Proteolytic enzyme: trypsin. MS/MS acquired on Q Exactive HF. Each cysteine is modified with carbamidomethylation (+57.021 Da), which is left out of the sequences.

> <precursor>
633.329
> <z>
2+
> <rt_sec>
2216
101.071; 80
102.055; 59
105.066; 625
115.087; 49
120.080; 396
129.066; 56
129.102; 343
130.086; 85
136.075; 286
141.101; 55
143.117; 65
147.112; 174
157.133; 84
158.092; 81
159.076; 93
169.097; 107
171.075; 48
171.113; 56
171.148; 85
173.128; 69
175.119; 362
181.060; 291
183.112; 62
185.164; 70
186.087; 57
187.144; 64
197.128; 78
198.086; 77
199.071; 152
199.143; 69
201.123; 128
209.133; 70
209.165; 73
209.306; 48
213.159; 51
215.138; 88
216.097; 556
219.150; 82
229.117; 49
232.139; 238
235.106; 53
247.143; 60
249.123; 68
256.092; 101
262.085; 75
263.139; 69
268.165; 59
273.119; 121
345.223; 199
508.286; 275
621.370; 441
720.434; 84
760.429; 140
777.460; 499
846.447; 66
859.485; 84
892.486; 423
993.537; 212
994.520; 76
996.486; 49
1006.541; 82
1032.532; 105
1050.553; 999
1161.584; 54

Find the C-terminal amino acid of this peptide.
Residue: arginine (R).

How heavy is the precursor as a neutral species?
The expression (m/z − 1.00728) × 2 evaluates to 1264.643 Da.

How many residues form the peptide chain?
12 residues long.

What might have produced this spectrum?
SQGTDGVLYIGR
Chance of being right: 99%

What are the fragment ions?
1050.553 = y10, 216.097 = b2, 777.460 = y7, 621.370 = y5, 892.486 = y8, 175.119 = y1, 136.075 = imm. Y, 508.286 = y4, 232.139 = y2, 993.537 = y9, 345.223 = y3, 199.071 = b2-NH3, 760.429 = y7-NH3, 273.119 = b3, 256.092 = b3-NH3, 159.076 = int(GT), 720.434 = y6, 158.092 = y1-NH3, 101.071 = imm. Q, 198.086 = b2-H2O, 185.164 = int(VL-CO), 143.117 = int(IG-CO), 186.087 = int(QG), 171.113 = int(IG), 1161.584 = y11-NH3, 213.159 = int(VL)

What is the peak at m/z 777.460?
The ion y7 gives the peak at m/z 777.460; it corresponds to the last 7 residues (GVLYIGR), charge 1+.